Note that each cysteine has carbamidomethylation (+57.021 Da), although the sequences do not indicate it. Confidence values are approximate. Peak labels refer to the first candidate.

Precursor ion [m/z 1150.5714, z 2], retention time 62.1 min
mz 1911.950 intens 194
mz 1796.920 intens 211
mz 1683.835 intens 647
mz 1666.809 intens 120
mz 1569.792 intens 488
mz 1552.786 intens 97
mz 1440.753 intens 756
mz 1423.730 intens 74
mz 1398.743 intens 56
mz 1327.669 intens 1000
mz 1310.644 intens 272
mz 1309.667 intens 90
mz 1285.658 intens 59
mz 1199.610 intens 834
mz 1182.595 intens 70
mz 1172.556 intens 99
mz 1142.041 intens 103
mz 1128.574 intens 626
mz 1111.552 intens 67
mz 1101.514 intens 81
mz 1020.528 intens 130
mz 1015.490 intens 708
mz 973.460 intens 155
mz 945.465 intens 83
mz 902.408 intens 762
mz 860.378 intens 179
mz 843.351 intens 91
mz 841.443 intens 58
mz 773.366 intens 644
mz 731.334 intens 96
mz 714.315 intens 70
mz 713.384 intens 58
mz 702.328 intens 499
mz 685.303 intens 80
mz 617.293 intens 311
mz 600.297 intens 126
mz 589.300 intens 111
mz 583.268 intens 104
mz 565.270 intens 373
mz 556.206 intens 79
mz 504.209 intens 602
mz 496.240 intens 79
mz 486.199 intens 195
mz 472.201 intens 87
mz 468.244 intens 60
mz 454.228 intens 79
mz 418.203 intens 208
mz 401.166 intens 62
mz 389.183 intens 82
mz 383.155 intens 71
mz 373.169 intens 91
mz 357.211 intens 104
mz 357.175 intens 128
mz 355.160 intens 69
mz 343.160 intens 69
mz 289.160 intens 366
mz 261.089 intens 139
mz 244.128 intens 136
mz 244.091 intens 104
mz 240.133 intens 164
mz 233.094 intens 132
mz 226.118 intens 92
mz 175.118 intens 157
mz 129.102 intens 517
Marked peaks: y11 (1327.669), y10 (1199.610), y7 (902.408), y12 (1440.753), y8 (1015.490), y14 (1683.835), y6 (773.366), y9 (1128.574), b4 (504.209), y5 (702.328), y13 (1569.792), y4 (565.270), y2 (289.160), b5 (617.293), y11-NH3 (1310.644), y15 (1796.920), y3 (418.203), b4-H2O (486.199), y16 (1911.950), b7 (860.378), y1 (175.118), b8 (973.460), b2 (261.089), KD internal (244.128), a2 (233.094), y17²⁺ (1020.528), LNE internal (357.175), y14-NH3 (1666.809), a5 (589.300), NE internal (244.091), KDL internal (357.211), b10 (1172.556), b6 (731.334), b7-NH3 (843.351), EKD internal (373.169), y11-H2O (1309.667), DLNE internal (472.201), a8 (945.465), b3 (389.183), b9 (1101.514), y5-NH3 (685.303), y12-NH3 (1423.730), y10-NH3 (1182.595), b6-NH3 (714.315), EKD-H2O internal (355.160), DLN internal (343.160), y9-NH3 (1111.552)
Possible peptides: {"MEKDLNELQALIEAHFENR": "very high"}
PTMs: none
Molecular formula: C99H158N28O33S
Theoretical neutral mass: 2299.1267 Da
Precursor mass error: +0.7 ppm
Protein match: Troponin T, cardiac muscle (TNNT2, P45379)
Protein positions: 105-123
Residues whose order the peaks leave open: M1-E2

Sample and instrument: The specimen is from Homo sapiens. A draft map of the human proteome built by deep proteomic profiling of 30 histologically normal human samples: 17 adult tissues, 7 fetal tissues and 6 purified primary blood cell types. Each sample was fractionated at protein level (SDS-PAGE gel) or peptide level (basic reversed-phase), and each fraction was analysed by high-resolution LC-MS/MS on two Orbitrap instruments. Conditions of this sample: clinical group: histologically normal; time: fetal; material: heart; extract: basic reversed-phase peptide fractionation; method: basic reversed-phase fractionation, LTQ Orbitrap Elite; fraction: 29. Proteins were proteolysed with trypsin. Peptides were fragmented with HCD.